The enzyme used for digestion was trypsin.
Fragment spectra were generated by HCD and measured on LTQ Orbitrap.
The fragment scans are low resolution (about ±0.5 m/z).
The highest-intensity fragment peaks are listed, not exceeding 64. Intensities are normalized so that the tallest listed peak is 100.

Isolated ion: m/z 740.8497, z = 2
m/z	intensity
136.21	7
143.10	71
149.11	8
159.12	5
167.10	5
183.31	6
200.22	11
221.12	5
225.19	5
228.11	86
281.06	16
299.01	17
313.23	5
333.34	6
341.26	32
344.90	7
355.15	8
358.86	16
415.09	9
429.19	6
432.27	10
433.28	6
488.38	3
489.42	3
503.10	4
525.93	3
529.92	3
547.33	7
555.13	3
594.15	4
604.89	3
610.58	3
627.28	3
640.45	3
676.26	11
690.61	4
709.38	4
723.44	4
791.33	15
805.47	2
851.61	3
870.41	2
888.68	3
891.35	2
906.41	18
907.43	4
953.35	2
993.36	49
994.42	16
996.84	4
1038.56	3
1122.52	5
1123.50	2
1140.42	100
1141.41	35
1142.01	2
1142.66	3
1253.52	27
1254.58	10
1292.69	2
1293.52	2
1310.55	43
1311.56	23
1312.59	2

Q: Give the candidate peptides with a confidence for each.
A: (cam)-IGIFSDDEDVTGR
Certainty: 0.85

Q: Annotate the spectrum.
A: 143.10 a1; 200.22 a2; 228.11 b2; 313.23 a3; 341.26 b3; 432.27 y4; 627.28 y11^2+; 676.26 y6; 791.33 y7; 805.47 b7; 906.41 y8; 907.43 y8 13C; 993.36 y9; 994.42 y9 13C; 1122.52 y10-H2O; 1140.42 y10; 1141.41 y10 13C; 1253.52 y11; 1254.58 y11 13C; 1292.69 y12-H2O; 1293.52 y12-NH3; 1310.55 y12; 1311.56 y12 13C

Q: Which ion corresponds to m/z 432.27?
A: That's y4 at m/z 432.27, in other words the last 4 residues (VTGR), charge 1+.

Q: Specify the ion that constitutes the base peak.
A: What appears at m/z 1140.42 is y10, namely the last 10 residues (FSDDEDVTGR), charge 1+.

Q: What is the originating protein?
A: Calcium-transporting ATPase (atp2a1, Q642Z0), residues 639 to 651.

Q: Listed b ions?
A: b2, b3 and b7.